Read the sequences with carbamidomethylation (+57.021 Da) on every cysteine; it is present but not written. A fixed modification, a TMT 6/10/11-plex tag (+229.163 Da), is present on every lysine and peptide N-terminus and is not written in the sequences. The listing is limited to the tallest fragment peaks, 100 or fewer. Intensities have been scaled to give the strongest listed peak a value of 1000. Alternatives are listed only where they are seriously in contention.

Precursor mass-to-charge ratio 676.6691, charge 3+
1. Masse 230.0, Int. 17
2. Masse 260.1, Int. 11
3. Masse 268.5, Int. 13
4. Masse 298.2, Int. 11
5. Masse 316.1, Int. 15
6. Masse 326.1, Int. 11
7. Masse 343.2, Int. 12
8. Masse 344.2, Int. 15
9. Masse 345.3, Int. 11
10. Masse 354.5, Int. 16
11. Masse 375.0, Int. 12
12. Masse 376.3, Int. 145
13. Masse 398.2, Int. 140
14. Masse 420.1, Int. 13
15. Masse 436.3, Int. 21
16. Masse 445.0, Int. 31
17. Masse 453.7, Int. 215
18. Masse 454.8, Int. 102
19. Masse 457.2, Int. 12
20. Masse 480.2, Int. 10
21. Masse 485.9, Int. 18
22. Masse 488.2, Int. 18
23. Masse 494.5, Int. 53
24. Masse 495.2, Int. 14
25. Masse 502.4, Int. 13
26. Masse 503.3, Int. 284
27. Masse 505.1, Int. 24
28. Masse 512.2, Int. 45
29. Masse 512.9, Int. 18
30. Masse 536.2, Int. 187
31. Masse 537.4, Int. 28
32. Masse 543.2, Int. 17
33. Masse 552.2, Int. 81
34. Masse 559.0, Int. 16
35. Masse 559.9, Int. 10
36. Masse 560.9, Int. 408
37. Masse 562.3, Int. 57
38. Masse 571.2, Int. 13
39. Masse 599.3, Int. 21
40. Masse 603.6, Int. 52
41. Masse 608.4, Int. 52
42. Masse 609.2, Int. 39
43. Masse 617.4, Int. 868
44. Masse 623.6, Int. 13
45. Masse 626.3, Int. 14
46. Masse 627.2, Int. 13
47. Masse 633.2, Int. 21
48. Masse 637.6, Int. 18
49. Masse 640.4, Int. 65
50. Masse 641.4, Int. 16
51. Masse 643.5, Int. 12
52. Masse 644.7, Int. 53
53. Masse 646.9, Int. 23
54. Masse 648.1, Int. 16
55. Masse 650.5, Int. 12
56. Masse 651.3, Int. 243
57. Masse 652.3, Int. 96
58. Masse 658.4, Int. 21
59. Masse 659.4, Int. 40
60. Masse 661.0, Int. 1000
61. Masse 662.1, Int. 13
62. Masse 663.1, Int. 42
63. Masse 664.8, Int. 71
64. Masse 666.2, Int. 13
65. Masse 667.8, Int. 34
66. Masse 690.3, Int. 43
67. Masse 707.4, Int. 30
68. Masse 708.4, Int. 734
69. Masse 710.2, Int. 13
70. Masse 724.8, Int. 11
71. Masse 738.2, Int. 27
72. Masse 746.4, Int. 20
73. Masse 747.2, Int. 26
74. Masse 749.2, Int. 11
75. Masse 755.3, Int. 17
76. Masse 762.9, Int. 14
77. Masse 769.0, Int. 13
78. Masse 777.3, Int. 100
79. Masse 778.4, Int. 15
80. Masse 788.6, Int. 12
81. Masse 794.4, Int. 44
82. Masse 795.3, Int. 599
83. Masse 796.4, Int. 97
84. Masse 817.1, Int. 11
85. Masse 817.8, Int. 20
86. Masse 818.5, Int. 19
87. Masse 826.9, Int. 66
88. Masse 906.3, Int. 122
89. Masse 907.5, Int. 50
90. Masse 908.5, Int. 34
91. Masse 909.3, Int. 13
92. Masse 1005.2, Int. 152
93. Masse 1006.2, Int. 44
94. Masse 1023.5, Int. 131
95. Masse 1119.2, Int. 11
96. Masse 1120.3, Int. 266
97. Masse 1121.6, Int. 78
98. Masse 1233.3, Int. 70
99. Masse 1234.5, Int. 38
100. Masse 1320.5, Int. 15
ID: SSGTTNEVDISGDCK, probability 99%
Formula: C76[13C]8H140N20[15N]2O33S | Intensity explained: 76% | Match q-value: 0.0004 | Protein: Microsomal triglyceride transfer protein large subunit (Mttp, O08601) | Position in protein: 161-175 | Protein's organism: Mus musculus
Peak annotations: 376.3 = y1, 398.2 = y5^2, 453.7 = b7^2, 503.3 = b8^2 or y7-18^2, 512.2 = y7^2, 536.2 = y2, 537.4 = y2 iso1, 552.2 = b9-18^2 or b9-17^2, 560.9 = b9^2, 562.3 = b4, 608.4 = b10-18^2, 617.4 = b10^2, 633.2 = y3-18, 651.3 = y3, 652.3 = y3 iso1, 661.0 = b11^2, 663.1 = b5, 690.3 = y4-18, 708.4 = y4, 777.3 = b6, 778.4 = b6 iso1, 795.3 = y5, 796.4 = y5 iso1, 817.8 = b14-18^2, 826.9 = b14^2, 906.3 = b7, 1023.5 = y7, 1120.3 = b9

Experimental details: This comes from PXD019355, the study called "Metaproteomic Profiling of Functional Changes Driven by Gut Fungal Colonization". Source organism: Mus musculus. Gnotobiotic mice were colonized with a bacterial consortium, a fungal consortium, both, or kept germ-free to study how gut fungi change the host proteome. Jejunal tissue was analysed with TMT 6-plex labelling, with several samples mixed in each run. Experimental condition: material: jejunal tissue. Proteolysis was carried out with trypsin. The instrument was Orbitrap Fusion Lumos, and the fragmentation method was CID. Fragment masses are of low resolution, good to about 0.5 m/z.